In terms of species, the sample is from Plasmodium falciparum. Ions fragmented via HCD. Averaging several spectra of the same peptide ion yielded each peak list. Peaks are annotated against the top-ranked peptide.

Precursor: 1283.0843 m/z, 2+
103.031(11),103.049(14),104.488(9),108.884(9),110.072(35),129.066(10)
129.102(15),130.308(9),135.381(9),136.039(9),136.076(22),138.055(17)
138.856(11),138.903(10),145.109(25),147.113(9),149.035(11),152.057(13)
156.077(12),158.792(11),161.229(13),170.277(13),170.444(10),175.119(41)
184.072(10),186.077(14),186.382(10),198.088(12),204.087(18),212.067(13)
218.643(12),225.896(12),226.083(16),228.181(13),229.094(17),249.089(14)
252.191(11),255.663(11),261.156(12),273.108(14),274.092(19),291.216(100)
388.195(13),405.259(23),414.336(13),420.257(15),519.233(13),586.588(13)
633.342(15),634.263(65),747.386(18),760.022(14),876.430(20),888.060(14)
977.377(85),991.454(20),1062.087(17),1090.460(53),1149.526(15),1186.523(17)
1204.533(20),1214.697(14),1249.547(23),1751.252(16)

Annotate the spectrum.
291.22 [y1] | 405.26 [y2] | 633.34 [y4] | 747.39 [y5] | 876.43 [y6] | 991.45 [y7] | 1249.55 [y9] | 388.20 [b2] | 519.23 [b3] | 634.26 [b4] | 977.38 [b7] | 1090.46 [b8] | 1186.52 [b9-17] | 145.11 [intact tag]

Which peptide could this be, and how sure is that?
1. (itraq4)-ENMDNNDIIIEEDENNNNK(itraq4) (high, 99%)